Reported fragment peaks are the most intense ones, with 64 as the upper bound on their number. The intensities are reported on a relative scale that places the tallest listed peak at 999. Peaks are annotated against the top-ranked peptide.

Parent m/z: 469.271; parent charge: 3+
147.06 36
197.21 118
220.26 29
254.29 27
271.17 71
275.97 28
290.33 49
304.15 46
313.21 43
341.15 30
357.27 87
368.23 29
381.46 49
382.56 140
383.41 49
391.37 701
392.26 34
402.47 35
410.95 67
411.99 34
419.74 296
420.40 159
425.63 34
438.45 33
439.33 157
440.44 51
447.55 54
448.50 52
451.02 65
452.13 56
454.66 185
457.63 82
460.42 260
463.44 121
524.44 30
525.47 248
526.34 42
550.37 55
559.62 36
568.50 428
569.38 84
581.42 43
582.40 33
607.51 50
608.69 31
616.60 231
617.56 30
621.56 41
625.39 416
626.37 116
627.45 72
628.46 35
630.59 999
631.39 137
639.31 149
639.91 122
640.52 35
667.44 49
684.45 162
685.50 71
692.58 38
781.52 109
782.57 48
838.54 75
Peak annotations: 147.06 -> y1 +K, 357.27 -> y3 +PL, 684.45 -> y6 +GNR, 781.52 -> y7 +P, 391.37 -> y7^2, 838.54 -> y8 +G, 419.74 -> y8^2, 568.50 -> y11^2 +PVT, 271.17 -> b2 +[Carbamidomethyl]-GR, 368.23 -> b3 +P, 625.39 -> b6 +VTG, 313.21 -> b6^2, 525.47 -> b10^2, 630.59 -> b12^2 +PL, 550.37 -> b5-18, 439.33 -> a4, 463.44 -> prec-18^3, 626.37 -> b6 13C, 685.50 -> y6 13C, 782.57 -> y7 13C
First choice: [Carbamidomethyl]-GRPVTGPGNRPLK, medium, 70%

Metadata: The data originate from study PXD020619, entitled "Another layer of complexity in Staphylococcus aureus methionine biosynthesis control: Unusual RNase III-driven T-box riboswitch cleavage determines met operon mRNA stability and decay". The sample analysed here came from Staphylococcus aureus subsp. aureus str. Newman. The sample: strain: Newman; material: cells; medium: chemically defined medium without methionine; treatment: methionine addition after methionine deprivation; dose: 10 mM methionine; time: 240 min after methionine addition; method: Orbitrap Elite, label-free. The sample was digested using trypsin. Precursor fragmentation: CID. Fragments were measured at unit resolution, so match them within 0.5 m/z.